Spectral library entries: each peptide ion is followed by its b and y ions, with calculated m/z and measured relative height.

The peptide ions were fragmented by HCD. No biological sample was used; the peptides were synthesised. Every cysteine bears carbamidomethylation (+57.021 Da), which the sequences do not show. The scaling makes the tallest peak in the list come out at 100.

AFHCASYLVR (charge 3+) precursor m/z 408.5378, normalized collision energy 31
175.119,43 "y1"
194.139,5 "y3++"
274.187,66 "y2"
275.671,2 "y4++"
337.639,2 "b6++"
356.172,17 "b3"
387.271,100 "y3"
503.250,6 "y8++"
516.202,11 "b4"
550.335,51 "y4"
587.240,10 "b5"
637.367,18 "y5"
674.271,18 "b6"
708.404,5 "y6"
868.435,12 "y7"

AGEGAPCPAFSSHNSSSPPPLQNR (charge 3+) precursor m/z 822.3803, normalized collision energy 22
129.066,1 "b2"
258.108,3 "b3"
315.130,3 "b4"
386.167,16 "b5"
411.235,6 "y7++"
643.250,1 "b7"
724.410,1 "y6"
735.807,1 "b15++"
754.366,4 "y14++"
779.323,1 "b16++"
821.463,4 "y7"
908.495,1 "y8"
911.945,14 "y17++"
958.409,1 "b10"
991.961,1 "y18++"
1040.487,100 "y19++"
1076.005,4 "y20++"
1104.516,7 "y21++"

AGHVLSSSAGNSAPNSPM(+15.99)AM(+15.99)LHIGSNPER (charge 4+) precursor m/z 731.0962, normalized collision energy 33
129.066,9 "b2"
175.119,31 "y1"
266.125,38 "b3"
326.674,5 "b7++"
365.193,38 "b4"
401.214,19 "y3"
434.220,7 "b10++"
455.230,12 "y8++"
478.277,34 "b5"
491.241,11 "b11++"
495.571,5 "y13+++"
515.257,10 "y4"
534.757,36 "b12++"
565.309,17 "b6"
594.947,38 "y16+++"
602.289,31 "y5"
620.809,10 "y11++"
652.341,20 "b7"
659.311,62 "y6"
694.326,8 "y12++"
739.373,14 "b8"
742.853,57 "y13++"
772.395,37 "y7"
786.358,40 "y23+++"
786.369,40 "y14++"
810.410,29 "b9"
843.390,23 "y15++"
867.432,28 "b10"
891.917,100 "y16++"
909.454,34 "y8"
927.435,9 "y17++"
981.475,13 "b11"
1022.538,12 "y9"
1068.507,10 "b12"
1139.544,9 "b13"
1240.610,8 "y11"
1484.698,7 "y13"

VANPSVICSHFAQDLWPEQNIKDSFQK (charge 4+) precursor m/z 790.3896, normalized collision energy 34
147.113,24 "y1"
171.113,81 "b2"
275.171,9 "y2"
285.156,44 "b3"
422.240,8 "y3"
445.230,2 "y11+++"
509.272,25 "y4"
554.293,16 "y9++"
583.293,8 "y14+++"
618.815,6 "y10++"
624.299,22 "y5"
667.341,100 "y11++"
744.367,5 "y18+++"
752.394,35 "y6"
760.381,20 "y12++"
864.416,6 "y21+++"
865.478,14 "y7"
928.456,8 "b9"
979.521,15 "y8"
1107.579,12 "y9"
1236.622,11 "y10"
1333.675,97 "y11"
1519.754,9 "y12"

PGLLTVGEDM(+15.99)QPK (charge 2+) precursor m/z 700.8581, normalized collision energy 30
147.113,11 "y1"
155.081,41 "b2"
244.166,33 "y2"
268.166,100 "b3"
372.224,3 "y3"
381.250,35 "b4"
482.297,14 "b5"
519.260,13 "y4"
581.366,7 "b6"
634.286,9 "y5"
763.329,11 "y6"
820.351,69 "y7"
882.457,5 "b9"
919.419,43 "y8"
1020.467,72 "y9"
1133.551,23 "y10"
1303.656,8 "y12"

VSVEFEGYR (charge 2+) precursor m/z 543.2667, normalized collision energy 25
175.119,5 "y1"
187.108,80 "b2"
262.627,1 "y4++"
286.176,9 "b3"
336.161,2 "y5++"
338.182,4 "y2"
395.204,29 "y3"
400.682,3 "y6++"
415.219,20 "b4"
450.217,50 "y7++"
493.733,10 "y8++"
524.246,33 "y4"
562.287,3 "b5"
671.315,93 "y5"
691.330,2 "b6"
748.351,1 "b7"
800.357,100 "y6"
899.426,71 "y7"
911.415,1 "b8"
986.458,55 "y8"

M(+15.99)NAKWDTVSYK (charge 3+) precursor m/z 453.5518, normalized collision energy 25
147.113,23 "y1"
199.108,2 "y3++"
248.642,7 "y4++"
262.086,13 "b2"
299.166,7 "y5++"
310.176,13 "y2"
333.123,9 "b3"
381.666,13 "b6++"
397.208,100 "y3"
449.719,6 "y7++"
461.218,2 "b4"
496.277,45 "y4"
513.766,16 "y8++"
549.285,34 "y9++"
597.324,41 "y5"
606.306,42 "y10++"
647.297,3 "b5"
712.351,27 "y6"
762.324,8 "b6"
863.372,9 "b7"
898.430,32 "y7"

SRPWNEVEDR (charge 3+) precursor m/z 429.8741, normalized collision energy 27
175.119,36 "y1"
244.140,22 "b2"
259.632,4 "y4++"
290.146,29 "y2"
321.161,6 "b5++"
385.683,13 "b6++"
419.188,100 "y3"
435.217,4 "b7++"
518.257,52 "y4"
641.315,37 "b5"
647.299,20 "y5"
770.358,37 "b6"

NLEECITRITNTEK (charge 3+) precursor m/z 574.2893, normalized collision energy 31
147.113,12 "y1"
228.134,14 "b2"
246.127,1 "y4++"
276.155,3 "y2"
357.177,4 "b3"
377.203,4 "y3"
431.243,2 "y7++"
481.767,9 "y8++"
491.246,4 "y4"
538.309,7 "y9++"
592.294,5 "y5"
618.324,19 "y10++"
682.846,41 "y11++"
705.378,3 "y6"
747.367,100 "y12++"
803.909,9 "y13++"
861.479,1 "y7"
962.527,3 "y8"
1075.611,1 "y9"
1235.641,1 "y10"

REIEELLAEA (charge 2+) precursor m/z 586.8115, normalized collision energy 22
219.098,28 "y2"
286.151,1 "b2"
290.135,27 "y3"
329.164,1 "b5++"
385.706,16 "b6++"
399.235,2 "b3"
403.219,7 "y4"
442.248,75 "b7++"
477.766,100 "b8++"
516.303,2 "y5"
528.278,7 "b4"
542.288,41 "b9++"
645.345,1 "y6"
657.320,10 "b5"
770.404,51 "b6"
774.388,1 "y7"
883.488,92 "b7"
954.525,94 "b8"
1083.568,4 "b9"